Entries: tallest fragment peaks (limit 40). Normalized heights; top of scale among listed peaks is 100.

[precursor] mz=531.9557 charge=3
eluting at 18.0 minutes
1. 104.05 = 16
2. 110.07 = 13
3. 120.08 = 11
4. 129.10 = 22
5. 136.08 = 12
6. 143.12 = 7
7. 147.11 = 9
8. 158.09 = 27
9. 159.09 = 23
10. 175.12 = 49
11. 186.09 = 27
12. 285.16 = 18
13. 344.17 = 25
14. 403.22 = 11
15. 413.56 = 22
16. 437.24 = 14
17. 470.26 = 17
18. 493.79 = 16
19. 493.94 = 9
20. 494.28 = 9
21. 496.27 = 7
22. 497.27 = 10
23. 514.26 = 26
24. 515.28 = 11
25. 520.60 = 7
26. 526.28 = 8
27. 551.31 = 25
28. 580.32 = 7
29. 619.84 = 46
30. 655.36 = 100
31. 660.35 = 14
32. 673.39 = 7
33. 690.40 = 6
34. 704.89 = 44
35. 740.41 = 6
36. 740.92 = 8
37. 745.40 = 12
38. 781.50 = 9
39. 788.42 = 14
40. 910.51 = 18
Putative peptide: NAVAHDEASLAALRR (prob. 0.99)
From protein: Putative ABC transporter ATP-binding protein DVU_1056 (DVU_1056, Q72D73)
Residues: 72-86
Protein's organism: Nitratidesulfovibrio vulgaris
Residues the ladder does not order: E7-R14
Ions assigned: 110.07 (immonium H), 158.09 (a2+), 175.12 (y1+), 186.09 (b2+), 285.16 (b3+), 437.24 (y12+++), 470.26 (y13+++), 493.79 (y9++), 526.28 (precursor-NH3+++), 551.31 (y10++), 619.84 (y11++), 655.36 (y12++), 704.89 (y13++), 740.41 (y14++)

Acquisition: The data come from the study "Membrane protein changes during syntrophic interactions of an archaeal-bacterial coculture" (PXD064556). Organisms in this study: Nitratidesulfovibrio vulgaris str. Hildenborough and Methanococcus maripaludis S2. Conditions of this sample: material: whole cells; medium: CCMA medium, anaerobic, 37 °C; time: stationary phase. Proteins were subjected to digestion with trypsin. Which instrument and fragmentation? Orbitrap Exploris 480 and HCD.